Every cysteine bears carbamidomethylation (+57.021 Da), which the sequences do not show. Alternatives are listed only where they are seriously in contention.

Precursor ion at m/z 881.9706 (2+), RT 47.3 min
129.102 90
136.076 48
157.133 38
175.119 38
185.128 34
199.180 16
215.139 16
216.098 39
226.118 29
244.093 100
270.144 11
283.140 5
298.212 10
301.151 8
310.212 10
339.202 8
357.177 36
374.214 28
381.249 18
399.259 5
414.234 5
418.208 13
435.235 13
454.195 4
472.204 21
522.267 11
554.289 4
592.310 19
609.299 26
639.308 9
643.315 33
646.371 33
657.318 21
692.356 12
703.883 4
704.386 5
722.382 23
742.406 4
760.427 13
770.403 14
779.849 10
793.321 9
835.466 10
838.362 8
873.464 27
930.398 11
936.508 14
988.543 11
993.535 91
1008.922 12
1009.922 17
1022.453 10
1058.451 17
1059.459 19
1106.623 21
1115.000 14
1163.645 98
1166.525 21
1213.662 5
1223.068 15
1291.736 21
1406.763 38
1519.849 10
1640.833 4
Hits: {"NELDKGIGTIISSPYR": "99%"}
PTMs: none | Precursor error: +0.3 ppm | Cleavages seen: 13 of 15 | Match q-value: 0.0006 | Residues whose order the peaks leave open: N1-E2, P14-Y15
Annotation: imm. Y at 136.076; y1 at 175.119; int TI at 215.139; a2 at 216.098; b2 at 244.093; int DKG at 301.151; b3 at 357.177; int LDKG at 414.234; y3-NH3 at 418.208; y3 at 435.235; b4-H2O at 454.195; b4 at 472.204; y4 at 522.267; y5 at 609.299; b6-H2O at 639.308; y12++ at 646.371; b6 at 657.318; y13++ at 703.883; y13++ isotope at 704.386; y6 at 722.382; a7 at 742.406; y14++ at 760.427; b7 at 770.403; y7 at 835.466; parent-NH3++ at 873.464; y8 at 936.508; y9 at 993.535; y10 at 1106.623; y11 at 1163.645; y12 at 1291.736; y13 at 1406.763; y14 at 1519.849

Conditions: The protease here was trypsin. Measurements were performed with Q Exactive HF as the instrument.